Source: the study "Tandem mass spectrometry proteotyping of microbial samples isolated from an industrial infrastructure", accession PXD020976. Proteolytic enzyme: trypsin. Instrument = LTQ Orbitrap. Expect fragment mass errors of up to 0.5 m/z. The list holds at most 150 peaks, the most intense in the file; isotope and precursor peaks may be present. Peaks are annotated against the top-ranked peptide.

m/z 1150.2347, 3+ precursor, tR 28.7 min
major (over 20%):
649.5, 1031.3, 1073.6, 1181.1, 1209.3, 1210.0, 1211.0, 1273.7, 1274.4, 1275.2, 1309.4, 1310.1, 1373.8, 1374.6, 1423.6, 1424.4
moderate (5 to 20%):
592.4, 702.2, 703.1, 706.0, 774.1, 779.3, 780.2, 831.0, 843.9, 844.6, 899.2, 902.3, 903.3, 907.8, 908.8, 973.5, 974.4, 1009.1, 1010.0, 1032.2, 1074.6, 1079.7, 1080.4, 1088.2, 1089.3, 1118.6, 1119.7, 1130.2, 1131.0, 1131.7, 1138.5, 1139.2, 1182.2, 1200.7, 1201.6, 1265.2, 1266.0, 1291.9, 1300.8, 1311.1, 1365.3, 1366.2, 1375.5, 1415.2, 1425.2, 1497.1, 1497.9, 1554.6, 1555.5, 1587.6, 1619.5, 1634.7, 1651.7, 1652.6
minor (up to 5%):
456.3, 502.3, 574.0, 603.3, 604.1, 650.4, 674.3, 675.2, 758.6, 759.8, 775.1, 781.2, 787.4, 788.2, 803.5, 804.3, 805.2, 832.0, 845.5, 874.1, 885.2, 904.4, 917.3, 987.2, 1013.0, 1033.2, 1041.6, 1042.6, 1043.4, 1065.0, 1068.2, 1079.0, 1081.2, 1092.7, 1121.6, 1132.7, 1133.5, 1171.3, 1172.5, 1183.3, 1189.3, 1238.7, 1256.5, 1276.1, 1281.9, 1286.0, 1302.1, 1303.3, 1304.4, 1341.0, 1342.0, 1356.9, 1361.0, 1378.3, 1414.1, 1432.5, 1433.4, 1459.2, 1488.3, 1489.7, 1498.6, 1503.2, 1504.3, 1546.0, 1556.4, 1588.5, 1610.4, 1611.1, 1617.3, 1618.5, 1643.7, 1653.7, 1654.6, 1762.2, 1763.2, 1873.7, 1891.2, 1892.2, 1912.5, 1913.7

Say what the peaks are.
502.3 is y4 | 592.4 is y11²⁺ | 603.3 is b5 | 649.5 is y17³⁺ or y12²⁺ | 702.2 is b6 | 703.1 is b6 isotope | 787.4 is y7 | 902.3 is y8 or b8 | 907.8 is y16²⁺ | 973.5 is y9 or y17²⁺ | 1009.1 is y18²⁺ | 1031.3 is b9 | 1032.2 is b9 isotope | 1073.6 is y19²⁺ | 1079.7 is y29³⁺ | 1088.2 is b10 | 1089.3 is b10 isotope | 1131.0 is y20²⁺ | 1181.1 is y21²⁺ | 1189.3 is b11 | 1200.7 is y22-H2O²⁺ | 1210.0 is y22²⁺ | 1265.2 is b23-H2O²⁺ or y23-H2O²⁺ | 1273.7 is b23²⁺ or y23²⁺ | 1303.3 is b12 | 1304.4 is b12 isotope | 1310.1 is y24²⁺ | 1374.6 is y25²⁺ | 1423.6 is y26²⁺ | 1432.5 is b13 | 1433.4 is b13 isotope | 1497.1 is y27²⁺ | 1554.6 is y28²⁺ | 1634.7 is b15 | 1651.7 is b30²⁺

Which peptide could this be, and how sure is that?
LVQDFVEAEGTNEAMQEFINPLADIGDKVQK
Posterior probability: 99%
Not ruled out: none close

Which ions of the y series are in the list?
y4, y7, y11, y16, y18, y19, y20, y21, y22, y24, y25, y26, y27, y28 and y29.

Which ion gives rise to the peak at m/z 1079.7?
That peak, m/z 1079.7, is y29³⁺: the last 29 residues (QDFVEAEGTNEAMQEFINPLADIGDKVQK), charge 3+.